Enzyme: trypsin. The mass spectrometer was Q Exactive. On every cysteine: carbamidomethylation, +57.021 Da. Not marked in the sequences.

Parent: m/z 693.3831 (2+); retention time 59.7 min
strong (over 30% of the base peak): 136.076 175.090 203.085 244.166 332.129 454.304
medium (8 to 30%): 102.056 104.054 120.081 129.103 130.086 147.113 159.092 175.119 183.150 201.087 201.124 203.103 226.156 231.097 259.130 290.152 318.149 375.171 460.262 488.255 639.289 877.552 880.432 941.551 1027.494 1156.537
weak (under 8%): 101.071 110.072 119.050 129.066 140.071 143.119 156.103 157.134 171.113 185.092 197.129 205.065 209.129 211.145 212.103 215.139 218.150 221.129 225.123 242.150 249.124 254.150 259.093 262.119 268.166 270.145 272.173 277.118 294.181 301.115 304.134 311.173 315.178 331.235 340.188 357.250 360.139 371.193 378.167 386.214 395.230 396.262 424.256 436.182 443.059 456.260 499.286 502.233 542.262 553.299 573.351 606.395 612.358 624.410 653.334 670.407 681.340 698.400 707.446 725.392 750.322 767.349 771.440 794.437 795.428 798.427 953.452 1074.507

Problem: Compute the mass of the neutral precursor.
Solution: The value is 1384.752 Da, the product of (m/z − 1.00728) and 2.

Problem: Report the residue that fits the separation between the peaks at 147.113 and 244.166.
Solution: Peak-to-peak difference 97.053; matches proline (P), residue mass 97.053.

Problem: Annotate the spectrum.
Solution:
mz,ion
147.113,y1+
244.166,y2+
357.250,y3+
454.304,y4+
624.410,y6+
771.440,y7+
941.551,y9+
203.085,b2+
332.129,b3+
502.233,b5+
129.103,y1-H2O+
130.086,y1-NH3+
226.156,y2-H2O+
707.446,y7-CH4SO+
877.552,y9-CH4SO+
175.090,a2+
304.134,a3+
268.166,int(GIP)
318.149,int(GIM[Oxidation])
371.193,int(AEIG)
375.171,int(GIM[Oxidation]G)
102.056,immonium E
104.054,immonium M

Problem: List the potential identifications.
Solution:
  MAEIGIM[Oxidation]GIPIPK (confidence 0.99)
Further peaks fit a co-eluting peptide: TEEFLQWYDR [z=2] - y1+ 175.119, b2+ 231.097, b3+ 360.139, y4+ 639.289, y5+ 767.349, y6+ 880.432, y8+ 1156.537